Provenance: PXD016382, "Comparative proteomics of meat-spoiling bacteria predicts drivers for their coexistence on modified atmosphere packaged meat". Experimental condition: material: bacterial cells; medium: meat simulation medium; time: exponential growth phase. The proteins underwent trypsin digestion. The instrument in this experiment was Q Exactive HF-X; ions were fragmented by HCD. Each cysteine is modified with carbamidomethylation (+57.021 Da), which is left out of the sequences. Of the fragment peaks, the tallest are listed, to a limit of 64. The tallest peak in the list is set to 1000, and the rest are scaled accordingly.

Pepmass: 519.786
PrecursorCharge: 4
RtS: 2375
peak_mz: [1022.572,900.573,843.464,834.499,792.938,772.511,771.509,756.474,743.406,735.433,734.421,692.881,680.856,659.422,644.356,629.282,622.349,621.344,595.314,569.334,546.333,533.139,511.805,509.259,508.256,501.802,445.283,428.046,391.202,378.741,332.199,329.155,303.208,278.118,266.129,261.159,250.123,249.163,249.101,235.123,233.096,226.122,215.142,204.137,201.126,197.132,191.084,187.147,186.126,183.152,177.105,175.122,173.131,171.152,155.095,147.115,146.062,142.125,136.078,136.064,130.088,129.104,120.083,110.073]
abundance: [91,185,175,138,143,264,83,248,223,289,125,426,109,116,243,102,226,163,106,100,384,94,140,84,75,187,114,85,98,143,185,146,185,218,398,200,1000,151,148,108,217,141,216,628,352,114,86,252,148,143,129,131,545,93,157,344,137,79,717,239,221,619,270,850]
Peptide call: NYITVTPHQHEPITLANK (prob. 0.99)
Theoretical neutral mass: 2075.0800 Da; Matched intensity: 57%; Precursor neutral mass: 2075.115 Da; Residues the ladder does not order: N1-Y2, H8-Q9, H10-E11
Annotation: y1 = 147.12 | y2 = 261.16 | y3 = 332.20 | y4 = 445.28 | y5 = 546.33 | y6 = 659.42 | y7 = 756.47 | y7²⁺ = 378.74 | y9 = 1022.57 | y11²⁺ = 644.36 | y12²⁺ = 692.88 | y13²⁺ = 743.41 | y14²⁺ = 792.94 | y15²⁺ = 843.46 | b2 = 278.12 | b3 = 391.20 | y1-H2O = 129.10 | y1-NH3 = 130.09 | a2 = 250.12 | int. TV-CO = 173.13 | int. IT-CO = 187.15 | int. IT-H2O = 197.13 | int. TV = 201.13 | int. IT = 215.14 | int. PH = 235.12 | imm. H = 110.07 | imm. Y = 136.08
Further peaks fit a co-eluting peptide: HQIEILVGK, charge 2, m/z 518.82; its peaks: y2 = 204.14 | b2 = 266.13 | y3 = 303.21 | b4 = 508.26 | b5 = 621.34 | y7 = 771.51